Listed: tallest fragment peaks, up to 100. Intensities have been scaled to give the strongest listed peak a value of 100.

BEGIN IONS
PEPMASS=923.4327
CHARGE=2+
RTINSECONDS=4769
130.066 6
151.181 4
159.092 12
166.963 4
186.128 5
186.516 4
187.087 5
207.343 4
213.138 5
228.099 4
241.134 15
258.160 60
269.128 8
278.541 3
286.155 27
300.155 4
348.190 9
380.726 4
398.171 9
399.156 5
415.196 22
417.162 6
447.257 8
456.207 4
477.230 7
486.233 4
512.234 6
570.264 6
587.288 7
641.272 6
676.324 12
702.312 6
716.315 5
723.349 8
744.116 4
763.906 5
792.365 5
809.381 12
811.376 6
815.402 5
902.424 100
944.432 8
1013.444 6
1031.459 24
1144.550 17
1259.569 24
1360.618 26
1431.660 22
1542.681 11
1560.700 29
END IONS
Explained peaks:
159.09: Imm-W
258.16: a2
286.16: b2
300.16: internal VEA
348.19: y3
415.20: b3
417.16: internal EATD
477.23: y4
486.23: b4
587.29: b5
676.32: y6
702.31: b6
815.40: b7
902.42: y8
944.43: b8
1013.44: y9-H2O
1031.46: y9
1144.55: y10
1259.57: y11
1360.62: y12
1431.66: y13
1542.68: y14-H2O
1560.70: y14
Candidates:
* WVEATDLEPEAQESNK: 99%
Mods: none; Calculated mass: 1844.8428 Da; Precursor error: +4.3 ppm; Bond coverage: 10 of 15; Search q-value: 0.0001; Source protein: CTP synthase 1 (URA7, P28274); Position in protein: 341-356; Taxon: Saccharomyces cerevisiae; Order taken from the database: W1-V2, P9-E10, A11-Q12, S14-K16

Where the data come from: Species sampled: Saccharomyces cerevisiae. Conditions of this sample: treatment: anti-FLAG pull-down (bait Xrn1-FLAG); extract: SDS-PAGE in-gel tryptic digest. enzyme=trypsin. Fragment spectra were generated by HCD and measured on Q Exactive.